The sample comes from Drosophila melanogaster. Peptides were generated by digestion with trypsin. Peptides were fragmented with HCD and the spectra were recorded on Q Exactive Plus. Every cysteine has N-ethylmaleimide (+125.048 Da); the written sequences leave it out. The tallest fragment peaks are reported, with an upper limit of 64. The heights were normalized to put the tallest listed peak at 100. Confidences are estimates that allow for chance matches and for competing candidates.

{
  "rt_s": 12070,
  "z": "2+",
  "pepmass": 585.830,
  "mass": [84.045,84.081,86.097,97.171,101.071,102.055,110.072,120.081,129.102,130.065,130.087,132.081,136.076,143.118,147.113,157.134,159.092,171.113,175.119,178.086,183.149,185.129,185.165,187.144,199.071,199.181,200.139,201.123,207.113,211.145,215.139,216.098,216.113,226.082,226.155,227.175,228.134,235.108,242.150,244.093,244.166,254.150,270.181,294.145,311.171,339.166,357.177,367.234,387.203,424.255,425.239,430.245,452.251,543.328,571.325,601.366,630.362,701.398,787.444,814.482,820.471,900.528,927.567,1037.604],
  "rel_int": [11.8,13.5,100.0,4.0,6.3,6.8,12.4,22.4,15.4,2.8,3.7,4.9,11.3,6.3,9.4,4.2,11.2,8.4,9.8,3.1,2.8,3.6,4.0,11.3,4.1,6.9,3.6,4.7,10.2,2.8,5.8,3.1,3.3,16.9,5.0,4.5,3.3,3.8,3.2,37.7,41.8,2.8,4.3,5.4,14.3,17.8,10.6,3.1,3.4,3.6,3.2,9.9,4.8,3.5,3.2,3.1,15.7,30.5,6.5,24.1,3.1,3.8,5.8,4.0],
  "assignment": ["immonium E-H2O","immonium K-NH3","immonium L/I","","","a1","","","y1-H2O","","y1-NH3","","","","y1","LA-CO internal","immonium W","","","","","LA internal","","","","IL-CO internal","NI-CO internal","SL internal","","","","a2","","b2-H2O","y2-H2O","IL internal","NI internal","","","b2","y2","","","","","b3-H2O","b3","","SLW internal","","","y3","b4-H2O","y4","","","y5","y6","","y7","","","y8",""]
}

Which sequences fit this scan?
ENILASLWPK, very strong, 99%